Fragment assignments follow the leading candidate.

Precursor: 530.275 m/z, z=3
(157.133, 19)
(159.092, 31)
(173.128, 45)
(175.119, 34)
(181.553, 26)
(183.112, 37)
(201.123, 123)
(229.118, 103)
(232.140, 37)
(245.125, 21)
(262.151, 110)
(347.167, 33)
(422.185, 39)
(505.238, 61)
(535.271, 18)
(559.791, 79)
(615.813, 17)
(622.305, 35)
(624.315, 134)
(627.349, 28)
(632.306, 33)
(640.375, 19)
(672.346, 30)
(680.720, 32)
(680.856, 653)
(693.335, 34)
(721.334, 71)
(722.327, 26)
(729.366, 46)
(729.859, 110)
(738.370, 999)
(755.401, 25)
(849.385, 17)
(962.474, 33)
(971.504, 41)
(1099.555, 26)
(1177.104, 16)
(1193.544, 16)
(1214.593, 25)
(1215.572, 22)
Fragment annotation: 175.119: y1 | 201.123: a2 | 229.118: b2 | 245.125: y2-NH3 | 262.151: y2 | 505.238: y4 | 559.791: y9++ | 624.315: y10++ | 627.349: b5 | 672.346: y11-NH3++ | 680.856: y11++ | 721.334: y6 | 729.366: y12-H2O++ | 729.859: y12-NH3++ | 738.370: y12++ | 849.385: y7 | 962.474: y8 | 971.504: b8
Peptide call: IDLERLQCLNESR [very strong]
Elemental formula: C65H113N21O23S
Calculated mass: 1587.8039 Da
Explained intensity: 82%
Bond coverage: 11 of 12
Protein match: PITH domain-containing protein 1 (PITHD1, Q9GZP4)
Residues: 35-47
Protein's organism: Homo sapiens
Order taken from the database: N10-E11

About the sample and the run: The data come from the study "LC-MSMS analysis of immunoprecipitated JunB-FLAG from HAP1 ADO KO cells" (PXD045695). Sample source (organism): Homo sapiens. Flag-Trap immunoprecipitation of JUNB-FLAG, on-bead reduction (DTT), alkylation (chloroacetamide), overnight Arg-C digestion, C18 desalting; nanoLC (Ultimate 3000, EASY-spray) coupled to Orbitrap Eclipse, label-free DDA. The sample: strain: HAP1; material: cells; genotype: ADO knockout, transfected with JUNB-FLAG plasmid; health: chronic myelogenous leukemia derived cell line; treatment: non-targeting control siRNA; dose: 25 nM siRNA; medium: IMDM; extract: JUNB-FLAG immunoprecipitation (Flag-Trap), Arg-C digest. Instrument and fragmentation method: Orbitrap Eclipse, HCD.